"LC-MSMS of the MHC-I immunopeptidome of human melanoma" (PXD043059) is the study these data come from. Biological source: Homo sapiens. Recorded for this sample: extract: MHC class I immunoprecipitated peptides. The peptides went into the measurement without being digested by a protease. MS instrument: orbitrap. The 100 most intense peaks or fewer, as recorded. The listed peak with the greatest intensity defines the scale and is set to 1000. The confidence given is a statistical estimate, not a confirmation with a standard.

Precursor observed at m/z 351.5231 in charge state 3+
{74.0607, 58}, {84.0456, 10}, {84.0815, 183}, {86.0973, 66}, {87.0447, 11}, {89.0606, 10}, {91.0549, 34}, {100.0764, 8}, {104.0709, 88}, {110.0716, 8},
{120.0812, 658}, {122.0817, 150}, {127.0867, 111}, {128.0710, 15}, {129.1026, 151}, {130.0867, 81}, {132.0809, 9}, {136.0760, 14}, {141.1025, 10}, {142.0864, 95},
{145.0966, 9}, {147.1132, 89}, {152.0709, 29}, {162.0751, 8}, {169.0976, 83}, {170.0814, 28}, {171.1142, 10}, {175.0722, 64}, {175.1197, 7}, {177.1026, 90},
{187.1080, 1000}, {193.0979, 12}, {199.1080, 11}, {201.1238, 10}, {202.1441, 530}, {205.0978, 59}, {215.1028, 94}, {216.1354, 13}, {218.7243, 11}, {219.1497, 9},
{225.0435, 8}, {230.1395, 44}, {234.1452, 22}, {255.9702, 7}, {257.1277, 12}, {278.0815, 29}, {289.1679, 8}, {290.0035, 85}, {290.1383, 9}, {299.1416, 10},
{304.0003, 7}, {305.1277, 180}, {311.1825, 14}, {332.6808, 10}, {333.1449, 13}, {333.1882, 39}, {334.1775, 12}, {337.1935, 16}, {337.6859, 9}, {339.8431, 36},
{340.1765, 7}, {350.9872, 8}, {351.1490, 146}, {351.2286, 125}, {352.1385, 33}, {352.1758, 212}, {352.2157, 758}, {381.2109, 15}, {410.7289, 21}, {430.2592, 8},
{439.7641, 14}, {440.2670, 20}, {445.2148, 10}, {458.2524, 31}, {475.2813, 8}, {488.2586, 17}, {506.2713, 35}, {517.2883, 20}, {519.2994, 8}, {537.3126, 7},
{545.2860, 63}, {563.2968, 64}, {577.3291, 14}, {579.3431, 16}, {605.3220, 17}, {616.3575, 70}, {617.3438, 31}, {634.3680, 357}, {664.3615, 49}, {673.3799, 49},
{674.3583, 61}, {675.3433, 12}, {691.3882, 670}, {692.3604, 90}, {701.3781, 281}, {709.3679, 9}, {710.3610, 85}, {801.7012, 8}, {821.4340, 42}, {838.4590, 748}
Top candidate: DVFGPRFSK
P(correct): 0.99
Elemental formula: C49H73N13O13
Bonds covered: 7 of 8
From protein: SR-related and CTD-associated factor 4 (SCAF4, O95104)
Ions assigned: 74.0607 -> y1(2+), 84.0815 -> Imm-K-17, 120.0812 -> Imm-F, 129.1026 -> y1-18, 130.0867 -> y1-17, 147.1132 -> y1, 177.1026 -> FG-28 internal, 187.1080 -> a2, 205.0978 -> FG internal, 215.1028 -> b2, 216.1354 -> y2-18, 234.1452 -> y2, 311.1825 -> GPR internal, 334.1775 -> a3, 337.1935 -> y6-18(2+), 337.6859 -> y6-17(2+), 381.2109 -> y3, 410.7289 -> y7-18(2+), 445.2148 -> b8-17(2+), 458.2524 -> FGPR internal, 488.2586 -> PRFS internal, 519.2994 -> y4-18, 537.3126 -> y4, 616.3575 -> y5-18, 617.3438 -> y5-17, 634.3680 -> y5, 673.3799 -> y6-18, 674.3583 -> y6-17, 691.3882 -> y6, 821.4340 -> y7-17, 838.4590 -> y7